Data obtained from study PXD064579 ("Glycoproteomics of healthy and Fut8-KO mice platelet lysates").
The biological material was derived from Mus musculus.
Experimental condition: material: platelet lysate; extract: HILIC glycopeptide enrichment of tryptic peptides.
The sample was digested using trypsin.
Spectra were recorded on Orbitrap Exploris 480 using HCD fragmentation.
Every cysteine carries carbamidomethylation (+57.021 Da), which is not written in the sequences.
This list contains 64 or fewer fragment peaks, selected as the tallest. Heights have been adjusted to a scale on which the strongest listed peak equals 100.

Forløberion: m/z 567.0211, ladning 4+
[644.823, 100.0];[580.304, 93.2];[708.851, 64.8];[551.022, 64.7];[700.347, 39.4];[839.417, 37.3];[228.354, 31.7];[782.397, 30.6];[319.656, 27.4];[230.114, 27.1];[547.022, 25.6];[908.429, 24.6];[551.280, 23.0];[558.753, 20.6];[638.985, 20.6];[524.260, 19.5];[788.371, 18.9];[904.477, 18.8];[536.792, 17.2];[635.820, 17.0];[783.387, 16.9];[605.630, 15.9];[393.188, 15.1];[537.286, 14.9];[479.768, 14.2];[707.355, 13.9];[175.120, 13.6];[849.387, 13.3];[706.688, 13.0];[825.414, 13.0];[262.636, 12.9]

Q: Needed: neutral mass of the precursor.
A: In daltons, 2264.055, from (m/z − 1.00728) × 4.

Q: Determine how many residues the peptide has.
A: Length: 19 residues.

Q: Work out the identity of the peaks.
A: 175.12 is y1; 479.77 is y8(2+); 536.79 is y9(2+); 551.02 is parent-CH4SO(4+); 580.30 is y10(2+); 605.63 is y15(3+); 635.82 is y11-H2O(2+); 644.82 is y11(2+); 700.35 is y12-NH3(2+); 706.69 is y18(3+); 708.85 is y12(2+); 782.40 is y13(2+); 839.42 is y14(2+); 849.39 is b7

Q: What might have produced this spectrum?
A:
1. M[Oxidation]GFVHNFQESNSLRPVACR	98%